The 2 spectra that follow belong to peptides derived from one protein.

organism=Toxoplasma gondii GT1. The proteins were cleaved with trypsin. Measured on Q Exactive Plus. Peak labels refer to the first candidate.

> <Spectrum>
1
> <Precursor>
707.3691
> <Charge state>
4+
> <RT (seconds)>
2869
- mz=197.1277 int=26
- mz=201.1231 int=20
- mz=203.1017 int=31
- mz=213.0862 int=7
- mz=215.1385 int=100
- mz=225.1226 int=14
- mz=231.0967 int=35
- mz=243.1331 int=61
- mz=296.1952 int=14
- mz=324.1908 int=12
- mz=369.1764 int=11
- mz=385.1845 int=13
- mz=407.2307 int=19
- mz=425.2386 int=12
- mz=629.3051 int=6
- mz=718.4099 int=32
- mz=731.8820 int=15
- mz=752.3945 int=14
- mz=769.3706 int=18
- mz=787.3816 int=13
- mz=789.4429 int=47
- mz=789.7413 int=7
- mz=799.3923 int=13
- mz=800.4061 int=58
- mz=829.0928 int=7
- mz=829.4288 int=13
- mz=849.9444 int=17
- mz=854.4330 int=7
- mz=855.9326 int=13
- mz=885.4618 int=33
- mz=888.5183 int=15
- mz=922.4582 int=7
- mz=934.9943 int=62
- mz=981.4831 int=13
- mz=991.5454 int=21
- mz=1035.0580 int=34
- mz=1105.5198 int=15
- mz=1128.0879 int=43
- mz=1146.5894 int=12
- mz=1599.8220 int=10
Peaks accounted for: internal VT (201.1231) | internal TE-CO (203.1017) | internal TE-H2O (213.0862) | a2 (215.1385) | b2-H2O (225.1226) | internal TE (231.0967) | b2 (243.1331) | b3-H2O (324.1908) | b4-H2O (425.2386) | b6 (629.3051) | y7 (718.4099) | y14++ (731.8820) | y22+++ (752.3945) | y8 (789.4429) | y15++ (800.4061) | y24+++ (829.0928) | y24+++ isotope (829.4288) | y16++ (849.9444) | y17++ (885.4618) | y9 (888.5183) | y18++ (934.9943) | y19++ (991.5454) | y20++ (1035.0580) | y22++ (1128.0879) | y11 (1146.5894) | y15 (1599.8220)
Best hit: ELVTEGESIVAVHGMKEEVAGSSNLLK (prob. 0.99)

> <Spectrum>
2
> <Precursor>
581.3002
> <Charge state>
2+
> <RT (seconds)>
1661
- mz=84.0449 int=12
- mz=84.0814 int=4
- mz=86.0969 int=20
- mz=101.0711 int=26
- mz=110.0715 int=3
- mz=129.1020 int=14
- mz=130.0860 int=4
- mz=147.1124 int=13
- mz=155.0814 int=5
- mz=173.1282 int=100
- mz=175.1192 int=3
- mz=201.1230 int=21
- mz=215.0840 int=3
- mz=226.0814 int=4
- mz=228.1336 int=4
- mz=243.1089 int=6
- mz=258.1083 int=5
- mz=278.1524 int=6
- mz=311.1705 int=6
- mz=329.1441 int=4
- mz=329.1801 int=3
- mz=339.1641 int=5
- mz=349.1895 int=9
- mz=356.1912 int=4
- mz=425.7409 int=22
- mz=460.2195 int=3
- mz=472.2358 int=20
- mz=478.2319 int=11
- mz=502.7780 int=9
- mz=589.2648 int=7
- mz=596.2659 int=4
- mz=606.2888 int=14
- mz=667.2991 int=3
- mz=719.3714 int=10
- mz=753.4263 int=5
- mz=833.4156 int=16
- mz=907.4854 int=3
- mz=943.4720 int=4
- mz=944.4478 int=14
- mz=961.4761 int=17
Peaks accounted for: immonium E-H2O (84.0449) | immonium K-NH3 (84.0814) | immonium L/I (86.0969) | immonium Q (101.0711) | y1-H2O (129.1020) | y1-NH3 (130.0860) | y1 (147.1124) | a2 (173.1282) | b2 (201.1230) | internal VQ (228.1336) | internal QN (243.1089) | internal QE (258.1083) | y2 (278.1524) | b3-H2O (311.1705) | internal QEA (329.1441) | b3 (329.1801) | y3 (349.1895) | internal QNI (356.1912) | y4-H2O (460.2195) | y8-H2O++ (472.2358) | y4 (478.2319) | y5-NH3 (589.2648) | y5 (606.2888) | y6 (719.3714) | y7 (833.4156) | y8-H2O (943.4720) | y8-NH3 (944.4478) | y8 (961.4761)
Best hit: TVQNIQEAMK (prob. 0.99)

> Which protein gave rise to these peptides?
Pyruvate kinase (TGGT1_256760, A0A125YPV3).

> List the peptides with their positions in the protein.
TVQNIQEAMK (100-109), ELVTEGESIVAVHGMKEEVAGSSNLLK (500-526).

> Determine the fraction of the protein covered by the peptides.
Coverage by residue: 37 of 531 (7%).